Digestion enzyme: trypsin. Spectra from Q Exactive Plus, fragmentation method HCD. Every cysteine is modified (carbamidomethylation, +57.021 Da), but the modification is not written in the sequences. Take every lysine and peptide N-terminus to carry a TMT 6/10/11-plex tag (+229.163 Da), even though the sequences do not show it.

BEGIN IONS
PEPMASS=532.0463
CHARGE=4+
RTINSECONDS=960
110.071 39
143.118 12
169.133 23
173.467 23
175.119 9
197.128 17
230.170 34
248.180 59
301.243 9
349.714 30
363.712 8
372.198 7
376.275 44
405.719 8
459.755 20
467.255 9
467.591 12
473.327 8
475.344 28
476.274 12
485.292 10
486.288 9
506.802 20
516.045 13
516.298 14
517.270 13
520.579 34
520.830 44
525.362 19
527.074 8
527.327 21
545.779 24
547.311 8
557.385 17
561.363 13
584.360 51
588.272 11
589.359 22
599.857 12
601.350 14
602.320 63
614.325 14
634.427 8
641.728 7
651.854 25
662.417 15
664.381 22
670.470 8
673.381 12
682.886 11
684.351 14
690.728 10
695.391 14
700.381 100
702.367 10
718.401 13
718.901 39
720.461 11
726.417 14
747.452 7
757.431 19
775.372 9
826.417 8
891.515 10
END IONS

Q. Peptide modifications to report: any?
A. Yes, modified as follows: oxidation on M2.

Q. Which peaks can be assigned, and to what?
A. 700.38 is y10^2+; 602.32 is y8^2+; 110.07 is immonium H; 230.17 is intact tag; 651.85 is y9^2+; 545.78 is y7^2+; 589.36 is b3; 459.76 is y5^2+; 525.36 is b3-64; 662.42 is b4-64; 726.42 is b4; 516.30 is precursor-64^4+ isotope; 561.36 is a3; 517.27 is y6^2+; 516.05 is precursor-64^4+; 476.27 is b2; 467.59 is y10^3+ isotope; 175.12 is y1; 467.26 is y10^3+; 301.24 is a1; 363.71 is b4^2+

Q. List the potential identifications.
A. VM(ox)LHPVLGDECKPR, 0.99

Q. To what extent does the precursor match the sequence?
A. A theoretical m/z of 532.0470 puts the error at -1.3 ppm.

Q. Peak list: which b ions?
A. b2, b3 and b4.

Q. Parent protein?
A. mRNA export factor GLE2 (GLE2, G0SEA3, Chaetomium thermophilum), residues 338 to 351.